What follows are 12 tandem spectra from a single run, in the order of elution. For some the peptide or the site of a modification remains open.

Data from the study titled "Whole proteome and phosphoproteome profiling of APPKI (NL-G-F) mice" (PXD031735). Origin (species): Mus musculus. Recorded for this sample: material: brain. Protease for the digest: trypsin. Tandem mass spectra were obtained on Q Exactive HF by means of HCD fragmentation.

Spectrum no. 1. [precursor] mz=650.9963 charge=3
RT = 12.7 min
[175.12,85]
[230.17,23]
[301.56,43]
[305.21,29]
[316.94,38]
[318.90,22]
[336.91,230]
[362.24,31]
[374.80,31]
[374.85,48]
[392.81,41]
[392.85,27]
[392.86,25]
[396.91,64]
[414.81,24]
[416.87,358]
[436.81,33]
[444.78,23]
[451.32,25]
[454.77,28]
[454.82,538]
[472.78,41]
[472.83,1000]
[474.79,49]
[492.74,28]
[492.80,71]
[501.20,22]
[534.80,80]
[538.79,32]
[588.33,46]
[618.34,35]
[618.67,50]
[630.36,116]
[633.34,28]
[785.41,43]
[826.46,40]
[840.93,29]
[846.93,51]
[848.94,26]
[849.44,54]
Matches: {"(+304.21)-GPEQS(+79.97)PQGRPVGTTR": 0.85}
Formula: C72[13C]7H133N24[15N]2O29P
Mass error: +1.3 ppm
Protein match: Fibronectin type III domain-containing protein 4 (Fndc4, Q3TR08)
Ion assignments: y1 +R = 175.12; y6 = 630.36; y10^2+ = 534.80; b1 +(+304.21)-G = 362.24; b3 +PE = 588.33; y8-NH3 = 826.46; y12-H3PO4^2+ = 633.34; b5-H3PO4 = 785.41; precursor-H3PO4^3+ = 618.34; tag ion = 305.21; precursor-H3PO4^3+ isotope = 618.67

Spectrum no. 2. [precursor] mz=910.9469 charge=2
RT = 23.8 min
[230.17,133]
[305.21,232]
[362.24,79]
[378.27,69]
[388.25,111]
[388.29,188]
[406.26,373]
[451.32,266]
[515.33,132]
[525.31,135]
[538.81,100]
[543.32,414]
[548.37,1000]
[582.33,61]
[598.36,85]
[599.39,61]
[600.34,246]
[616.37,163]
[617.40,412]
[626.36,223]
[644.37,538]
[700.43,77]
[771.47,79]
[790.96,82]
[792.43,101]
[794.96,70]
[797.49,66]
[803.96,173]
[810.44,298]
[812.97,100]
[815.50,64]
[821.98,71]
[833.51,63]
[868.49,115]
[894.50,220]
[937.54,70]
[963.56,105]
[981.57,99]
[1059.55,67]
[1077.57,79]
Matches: {"(+304.21)-THTPS(+79.97)PTS(+79.97)PK(+304.21)": 0.95}
Formula: C61[13C]14H125N15[15N]4O28P2
Mass error: +1.4 ppm
Protein match: Adenylyl cyclase-associated protein 2 (Cap2, Q9CYT6)
Ion assignments: y1 +K(+304.21) = 451.32; y2 +P = 548.37; b1 +(+304.21)-T = 406.26; b2 +H = 543.32; b3 +T = 644.37; y3-H3PO4 = 617.40; y5-H3PO4 = 815.50; b2-H2O = 525.31; b3-H2O = 626.36; b5-H3PO4 = 810.44; a1 = 378.27; a2 = 515.33; a3 = 616.37; tag ion = 305.21

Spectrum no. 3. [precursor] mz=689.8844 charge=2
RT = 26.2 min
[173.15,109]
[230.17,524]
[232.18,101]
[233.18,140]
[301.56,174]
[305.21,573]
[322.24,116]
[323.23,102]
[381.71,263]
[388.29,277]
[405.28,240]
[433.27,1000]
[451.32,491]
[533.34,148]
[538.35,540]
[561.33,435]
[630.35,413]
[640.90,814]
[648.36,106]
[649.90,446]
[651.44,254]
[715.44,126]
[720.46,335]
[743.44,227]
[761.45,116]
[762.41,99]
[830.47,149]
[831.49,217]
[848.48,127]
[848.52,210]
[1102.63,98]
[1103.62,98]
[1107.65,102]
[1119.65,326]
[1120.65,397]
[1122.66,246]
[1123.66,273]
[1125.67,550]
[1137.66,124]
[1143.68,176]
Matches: {"(+304.21)-AGS(+79.97)QLSK(+304.21)": 0.50, "(+304.21)-AGQS(+79.97)LSK(+304.21)": 0.05}
The peaks leave doubt about the order of one residue pair.
Ion assignments (first sequence): y1 +K(+304.21) = 451.32; y2 +S = 538.35; y3 +L = 651.44; b2 +(+304.21)-AG = 433.27; y5-H3PO4 = 848.52; b4-H3PO4 = 630.35; b5-H3PO4 = 743.44; b6-H3PO4 = 830.47; a2 = 405.28; precursor-H3PO4^2+ = 640.90; tag ion = 305.21

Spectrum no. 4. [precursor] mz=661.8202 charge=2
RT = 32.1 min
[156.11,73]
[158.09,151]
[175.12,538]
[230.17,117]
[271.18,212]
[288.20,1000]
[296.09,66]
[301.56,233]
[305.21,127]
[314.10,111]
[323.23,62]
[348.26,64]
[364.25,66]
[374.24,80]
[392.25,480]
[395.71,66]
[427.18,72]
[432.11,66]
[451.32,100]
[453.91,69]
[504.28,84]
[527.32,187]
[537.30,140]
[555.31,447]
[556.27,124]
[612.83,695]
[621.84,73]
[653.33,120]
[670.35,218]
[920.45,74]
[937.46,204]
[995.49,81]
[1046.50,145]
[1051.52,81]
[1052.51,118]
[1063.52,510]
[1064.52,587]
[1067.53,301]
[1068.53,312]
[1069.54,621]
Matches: {"(+304.21)-SYPS(+79.97)SELR": 0.80, "(+304.21)-SYPSS(+79.97)ELR": 0.05}
Localization is not certain.
Ion assignments (first sequence): y1 +R = 175.12; y2 +L = 288.20; y4 +SE = 504.28; b1 +(+304.21)-S = 392.25; b2 +Y = 555.31; y1-NH3 = 158.09; y2-NH3 = 271.18; y6-H3PO4 = 670.35; b2-H2O = 537.30; b6-H3PO4 = 937.46; a1 = 364.25; a2 = 527.32; precursor-H3PO4^2+ = 612.83; tag ion = 305.21

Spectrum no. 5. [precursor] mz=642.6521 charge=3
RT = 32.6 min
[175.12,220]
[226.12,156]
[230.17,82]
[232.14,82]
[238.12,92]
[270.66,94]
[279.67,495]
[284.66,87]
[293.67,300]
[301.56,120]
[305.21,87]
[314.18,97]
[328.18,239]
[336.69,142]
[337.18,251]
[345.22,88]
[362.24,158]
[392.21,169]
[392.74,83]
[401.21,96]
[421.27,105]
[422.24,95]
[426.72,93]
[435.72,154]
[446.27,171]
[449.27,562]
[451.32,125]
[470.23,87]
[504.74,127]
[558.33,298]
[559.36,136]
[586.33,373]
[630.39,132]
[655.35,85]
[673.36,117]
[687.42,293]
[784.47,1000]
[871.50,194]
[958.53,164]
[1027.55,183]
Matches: {"(+304.21)-GSHSQS(+79.97)SSPGALTLGR": 0.98}
Formula: C70[13C]7H130N23[15N]2O30P
Mass error: +0.8 ppm
Protein match: Synapsin-1 (Syn1, O88935)
Ion assignments: y1 +R = 175.12; y2 +G = 232.14; y3 +L = 345.22; y4 +T = 446.27; y5 +L = 559.36; y6 +A = 630.39; y7 +G = 687.42; y8 +P = 784.47; y8^2+ = 392.74; y9 +S = 871.50; y10 +S = 958.53; b1 +(+304.21)-G = 362.24; b2 +S = 449.27; b3 +H = 586.33; b3^2+ = 293.67; b4 +S = 673.36; b4^2+ = 337.18; b5^2+ +Q = 401.21; y11-H3PO4 = 1027.55; b3-H2O^2+ = 284.66; b4-H2O = 655.35; b4-H2O^2+ = 328.18; b5-H2O^2+ = 392.21; b6-H3PO4^2+ = 435.72; a2 = 421.27; a3 = 558.33; int(PGA) = 226.12; tag ion = 305.21

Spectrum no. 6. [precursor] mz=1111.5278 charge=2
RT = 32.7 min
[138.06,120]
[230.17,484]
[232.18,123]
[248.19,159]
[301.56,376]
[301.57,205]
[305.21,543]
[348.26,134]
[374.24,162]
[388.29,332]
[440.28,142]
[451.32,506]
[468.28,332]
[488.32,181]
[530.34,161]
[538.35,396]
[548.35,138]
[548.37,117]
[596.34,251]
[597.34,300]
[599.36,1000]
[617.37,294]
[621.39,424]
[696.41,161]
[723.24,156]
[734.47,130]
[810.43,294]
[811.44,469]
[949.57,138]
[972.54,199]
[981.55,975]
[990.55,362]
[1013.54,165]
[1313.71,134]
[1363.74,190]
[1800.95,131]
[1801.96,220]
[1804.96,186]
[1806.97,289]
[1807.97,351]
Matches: {"(+304.21)-SRS(+79.97)PSTES(+79.97)QLM(+15.99)SK(+304.21)": 0.40, "(+304.21)-SRS(+79.97)PS(+79.97)TESQLM(+15.99)SK(+304.21)": 0.15, "(+304.21)-SRS(+79.97)PST(+79.97)ESQLM(+15.99)SK(+304.21)": 0.15, "(+304.21)-S(+79.97)RSPSTES(+79.97)QLM(+15.99)SK(+304.21)": 0.05}
Localization is not certain.
Ion assignments (first sequence): y1 +K(+304.21) = 451.32; y2 +S = 538.35; b2 +(+304.21)-SR = 548.35; y3-CH4SO = 621.39; y4-CH4SO = 734.47; b2-H2O = 530.34; b3-H3PO4 = 617.37; tag ion = 305.21

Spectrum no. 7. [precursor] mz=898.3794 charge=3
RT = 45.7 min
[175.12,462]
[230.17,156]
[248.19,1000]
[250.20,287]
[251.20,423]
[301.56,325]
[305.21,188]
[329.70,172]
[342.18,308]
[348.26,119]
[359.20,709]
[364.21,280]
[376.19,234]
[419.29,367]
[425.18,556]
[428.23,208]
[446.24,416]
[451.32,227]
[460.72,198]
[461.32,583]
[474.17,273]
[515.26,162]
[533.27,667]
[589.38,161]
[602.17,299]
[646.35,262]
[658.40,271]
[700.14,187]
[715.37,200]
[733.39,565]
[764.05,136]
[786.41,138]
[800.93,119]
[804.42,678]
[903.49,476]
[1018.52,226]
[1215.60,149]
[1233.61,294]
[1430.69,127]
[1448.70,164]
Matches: unknown

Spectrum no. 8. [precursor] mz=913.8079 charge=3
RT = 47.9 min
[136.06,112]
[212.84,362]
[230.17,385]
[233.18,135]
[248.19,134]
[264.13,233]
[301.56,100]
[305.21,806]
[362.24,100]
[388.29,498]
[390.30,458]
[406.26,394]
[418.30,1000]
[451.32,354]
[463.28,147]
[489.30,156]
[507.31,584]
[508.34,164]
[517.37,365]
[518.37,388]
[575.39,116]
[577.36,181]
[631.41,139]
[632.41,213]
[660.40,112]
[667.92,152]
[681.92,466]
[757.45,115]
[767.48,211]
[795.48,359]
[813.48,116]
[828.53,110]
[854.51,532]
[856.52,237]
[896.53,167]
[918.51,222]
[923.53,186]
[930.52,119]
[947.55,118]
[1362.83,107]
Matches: {"(+304.21)-TTPPTQK(+304.21)PPS(+79.97)PPM(+15.99)S(+79.97)GK(+304.21)": 0.99}
Formula: C96[13C]21H196N22[15N]6O39P2S
Mass error: +3.0 ppm
Protein match: Abl interactor 2 (Abi2, P62484)
Ion assignments: y1 +K(+304.21) = 451.32; y2 +G = 508.34; b1 +(+304.21)-T = 406.26; b2 +T = 507.31; b6 = 930.52; b7 +K(+304.21) = 1362.83; b7^2+ = 681.92; y3-H3PO4 = 577.36; y6-H3PO4 = 918.51; b2-H2O = 489.30; b10-H3PO4^2+ = 813.48; int(PPTQK(+304.21)) = 856.52; tag ion = 305.21

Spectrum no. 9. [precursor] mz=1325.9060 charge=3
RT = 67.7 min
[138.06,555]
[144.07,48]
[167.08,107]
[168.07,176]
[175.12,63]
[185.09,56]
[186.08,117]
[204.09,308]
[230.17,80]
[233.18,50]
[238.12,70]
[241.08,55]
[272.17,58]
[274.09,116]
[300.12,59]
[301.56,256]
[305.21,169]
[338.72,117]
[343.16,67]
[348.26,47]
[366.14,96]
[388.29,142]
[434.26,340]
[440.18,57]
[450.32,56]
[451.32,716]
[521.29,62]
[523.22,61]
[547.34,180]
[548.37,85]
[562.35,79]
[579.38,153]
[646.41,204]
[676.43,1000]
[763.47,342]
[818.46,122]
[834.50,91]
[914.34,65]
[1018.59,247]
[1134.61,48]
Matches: not identified

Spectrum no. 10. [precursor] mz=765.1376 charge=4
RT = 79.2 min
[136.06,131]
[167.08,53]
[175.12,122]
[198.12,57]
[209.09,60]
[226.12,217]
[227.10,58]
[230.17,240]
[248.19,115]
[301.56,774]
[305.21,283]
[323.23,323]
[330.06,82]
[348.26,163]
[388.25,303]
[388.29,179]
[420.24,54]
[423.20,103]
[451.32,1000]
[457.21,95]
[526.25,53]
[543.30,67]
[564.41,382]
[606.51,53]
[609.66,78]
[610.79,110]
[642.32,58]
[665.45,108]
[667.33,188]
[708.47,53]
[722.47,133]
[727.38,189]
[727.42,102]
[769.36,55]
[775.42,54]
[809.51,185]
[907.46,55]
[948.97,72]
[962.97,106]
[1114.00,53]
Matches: no confident match

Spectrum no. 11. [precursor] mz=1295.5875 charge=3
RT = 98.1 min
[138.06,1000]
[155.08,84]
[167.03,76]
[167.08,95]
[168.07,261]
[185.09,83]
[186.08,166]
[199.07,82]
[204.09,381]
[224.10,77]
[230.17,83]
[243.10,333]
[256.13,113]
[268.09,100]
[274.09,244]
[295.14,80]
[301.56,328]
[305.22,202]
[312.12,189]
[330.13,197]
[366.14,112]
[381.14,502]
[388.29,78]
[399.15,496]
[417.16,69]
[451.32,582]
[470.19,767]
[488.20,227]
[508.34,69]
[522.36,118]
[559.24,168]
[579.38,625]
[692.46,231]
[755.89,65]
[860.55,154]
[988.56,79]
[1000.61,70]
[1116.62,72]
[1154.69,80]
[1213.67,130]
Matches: none found

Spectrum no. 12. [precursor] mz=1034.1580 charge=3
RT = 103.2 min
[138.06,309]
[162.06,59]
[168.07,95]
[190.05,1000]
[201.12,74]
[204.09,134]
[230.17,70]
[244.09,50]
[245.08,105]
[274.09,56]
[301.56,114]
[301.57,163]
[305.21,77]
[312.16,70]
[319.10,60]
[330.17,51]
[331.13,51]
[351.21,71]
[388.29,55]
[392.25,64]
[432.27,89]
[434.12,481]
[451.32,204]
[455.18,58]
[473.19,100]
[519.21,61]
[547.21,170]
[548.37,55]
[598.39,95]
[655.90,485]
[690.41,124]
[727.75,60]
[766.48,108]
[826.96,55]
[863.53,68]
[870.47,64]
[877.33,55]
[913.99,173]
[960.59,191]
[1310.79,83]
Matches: {"(+42.01)-M(+15.99)EDIDQSSLVSSSADS(+79.97)PPRPPPAFK(+304.21)": 0.98}
Formula: C124[13C]7H208N31[15N]2O49PS
Mass error: +2.9 ppm
Protein match: Reticulon-4 (Rtn4, Q99P72)
Ion assignments: y1 +K(+304.21) = 451.32; y2 +F = 598.39; y4 +PA = 766.48; y5 +P = 863.53; y5^2+ = 432.27; y6 +P = 960.59; y9 +PPR = 1310.79; y9^2+ = 655.90; b1 +(+42.01)-M(+15.99) = 190.05; b2 +E = 319.10; b3 +D = 434.12; b4 +I = 547.21; b7 +DQS = 877.33; y10-H3PO4^2+ = 690.41; y13-H3PO4^2+ = 826.96; y14-H3PO4^2+ = 870.47; y15-H3PO4^2+ = 913.99; a1 = 162.06; a4 = 519.21; int(SL) = 201.12; int(DQ) = 244.09; int(ED) = 245.08; int(DQS) = 331.13; int(PPR) = 351.21; int(EDID) = 473.19; tag ion = 305.21